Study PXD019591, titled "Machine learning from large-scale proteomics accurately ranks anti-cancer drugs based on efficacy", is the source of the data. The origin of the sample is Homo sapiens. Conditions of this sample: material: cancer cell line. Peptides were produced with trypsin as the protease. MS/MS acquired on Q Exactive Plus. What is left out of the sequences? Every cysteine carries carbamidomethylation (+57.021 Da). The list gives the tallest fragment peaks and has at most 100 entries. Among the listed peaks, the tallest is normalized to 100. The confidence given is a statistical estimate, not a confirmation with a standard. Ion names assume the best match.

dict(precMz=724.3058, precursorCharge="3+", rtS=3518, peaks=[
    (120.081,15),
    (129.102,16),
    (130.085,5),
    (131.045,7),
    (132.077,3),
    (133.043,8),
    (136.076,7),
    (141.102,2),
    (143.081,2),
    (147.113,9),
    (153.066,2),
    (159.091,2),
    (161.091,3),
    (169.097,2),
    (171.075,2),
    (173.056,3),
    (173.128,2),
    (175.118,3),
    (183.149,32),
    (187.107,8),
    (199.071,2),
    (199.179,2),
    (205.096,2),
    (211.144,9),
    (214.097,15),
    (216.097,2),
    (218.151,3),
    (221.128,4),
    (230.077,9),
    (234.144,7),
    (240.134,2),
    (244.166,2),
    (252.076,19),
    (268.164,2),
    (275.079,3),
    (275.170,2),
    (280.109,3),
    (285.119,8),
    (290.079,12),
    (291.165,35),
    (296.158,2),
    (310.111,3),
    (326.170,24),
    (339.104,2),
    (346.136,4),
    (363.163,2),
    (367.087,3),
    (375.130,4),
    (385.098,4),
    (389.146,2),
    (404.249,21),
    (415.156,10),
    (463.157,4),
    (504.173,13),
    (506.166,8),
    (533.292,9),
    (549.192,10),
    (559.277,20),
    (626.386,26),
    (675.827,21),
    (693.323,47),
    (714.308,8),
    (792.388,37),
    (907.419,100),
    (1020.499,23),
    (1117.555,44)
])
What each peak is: {"147.11": "y1 +K", "234.14": "y2 +S", "291.17": "y3 +G", "404.25": "y4 +I", "533.29": "y5 +E", "693.32": "y6 +C", "792.39": "y7 +V", "907.42": "y8 +D", "1020.50": "y9 +I", "1117.56": "y10 +P", "559.28": "y10++", "131.05": "b1 +[Carbamyl]-S", "346.14": "b3 +TN", "506.17": "b4 +C", "129.10": "y1-H2O", "130.09": "y1-NH3", "173.06": "int. GD", "183.15": "int. PI-CO", "205.10": "int. FG", "211.14": "int. PI", "216.10": "int. TN", "230.08": "int. DN", "275.08": "int. NC", "290.08": "int. CE", "326.17": "int. DPI", "375.13": "int. DVC", "389.15": "int. VCE", "504.17": "int. DVCE", "714.31": "int. PIDVCE", "120.08": "imm(F)", "133.04": "imm(C(cam))"}
Putative peptide: [Carbamyl]-STNCFGDNDPIDVCEIGSK
Certainty: 75%
Next best: another sequence or form (prob. 25%)
Precursor neutral mass: 2169.896 Da